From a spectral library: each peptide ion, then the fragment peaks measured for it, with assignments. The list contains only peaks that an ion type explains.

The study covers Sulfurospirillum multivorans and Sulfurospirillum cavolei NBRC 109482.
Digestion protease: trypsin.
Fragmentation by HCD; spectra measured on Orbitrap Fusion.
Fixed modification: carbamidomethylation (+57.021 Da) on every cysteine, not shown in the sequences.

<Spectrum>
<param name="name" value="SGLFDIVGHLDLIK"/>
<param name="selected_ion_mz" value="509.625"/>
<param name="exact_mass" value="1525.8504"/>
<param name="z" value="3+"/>
<Mz>110.071 117.066 120.081 129.102 130.086 143.118 145.061 147.113 157.097 171.113 185.165 195.088 201.123 213.160 229.118 233.165 235.108 240.134 258.145 260.197 261.160 263.103 369.729 373.281 376.187 398.240 423.199 433.208 447.774 479.261 488.308 504.316 561.830 601.393 635.365 691.906 720.412 738.452 795.473 894.542 1007.626 1122.653</Mz>
<abundance>51 181 494 217 217 151 288 403 43 70 99 39 280 44 192 214 114 39 289 111 68 354 102 123 446 155 104 86 282 40 115 201 370 181 534 65 54 226 1000 644 134 146</abundance>
<annotation>"immonium H" "a2" "immonium F" "y1-H2O" "y1-NH3" "GL-CO internal" "b2" "y1" "VG internal" "GL internal" "IV-CO internal" "GH internal" "DI-CO internal" "IV internal" "DI internal" "LF-CO internal" "FD-CO internal" "b3-H2O" "b3" "y2" "LF internal" "FD internal" "y6^2+" "y3" "LFD internal" "y7^2+" "GHLD internal" "GLFD internal" "y8^2+" "HLDL internal" "y4" "y9^2+" "y10^2+" "y5" "y11^2+" "y12^2+" "y13^2+" "y6" "y7" "y8" "y9" "y10"</annotation>
</Spectrum>
How sure: 0.99

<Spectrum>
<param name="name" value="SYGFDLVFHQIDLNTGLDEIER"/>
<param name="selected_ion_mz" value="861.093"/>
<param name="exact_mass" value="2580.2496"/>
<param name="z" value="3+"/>
<Mz>110.071 120.081 136.076 143.118 171.113 175.119 201.123 223.108 228.134 229.118 251.103 285.134 308.124 320.124 343.161 417.246 546.287 661.316 774.399 826.919 831.421 900.450 932.469 1046.511 1064.037 1157.079 1159.594 1166.085 1274.619 1387.707 1515.770</Mz>
<abundance>173 342 458 130 120 158 177 1000 153 129 291 91 193 95 104 78 89 169 86 96 346 80 238 208 99 97 128 370 121 87 89</abundance>
<annotation>"immonium H" "immonium F" "immonium Y" "GL-CO internal" "GL internal" "y1" "DL-CO internal" "a2" "LN internal" "DL internal" "b2" "FH internal" "b3" "GFD internal" "DLN internal" "y3" "y4" "y5" "y6" "y14^2+" "y7" "y15^2+" "y8" "y9" "y18^2+" "y20-H2O^2+" "y10" "y20^2+" "y11" "y12" "y13"</annotation>
</Spectrum>
How sure: 0.99

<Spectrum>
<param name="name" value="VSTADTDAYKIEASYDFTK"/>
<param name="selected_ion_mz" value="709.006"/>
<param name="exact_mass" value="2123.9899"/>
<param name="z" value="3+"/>
<Mz>120.081 129.102 130.086 136.076 145.097 147.113 159.113 173.092 187.108 248.160 270.108 270.145 288.118 395.229 403.146 510.256 601.309 673.324 718.359 760.353 775.873 826.397 831.390 883.911 919.428 930.412 960.432 969.953 1013.468 1073.517 1201.611 1364.679</Mz>
<abundance>684 1000 132 356 187 352 445 143 424 234 90 240 140 258 126 163 92 232 126 215 136 280 245 419 448 152 473 504 578 450 259 120</abundance>
<annotation>"immonium F" "y1-H2O" "y1-NH3" "immonium Y" "TA-CO internal" "y1" "a2" "TA internal" "b2" "y2" "TAD-H2O internal" "b3-H2O" "TAD internal" "y3" "ADTD internal" "y4" "y10^2+" "y5" "y12^2+" "y6" "y13^2+" "y14^2+" "y7" "y15^2+" "y16^2+" "b17-H2O^2+" "y8" "y17^2+" "y18^2+" "y9" "y10" "y11"</annotation>
</Spectrum>
How sure: 0.99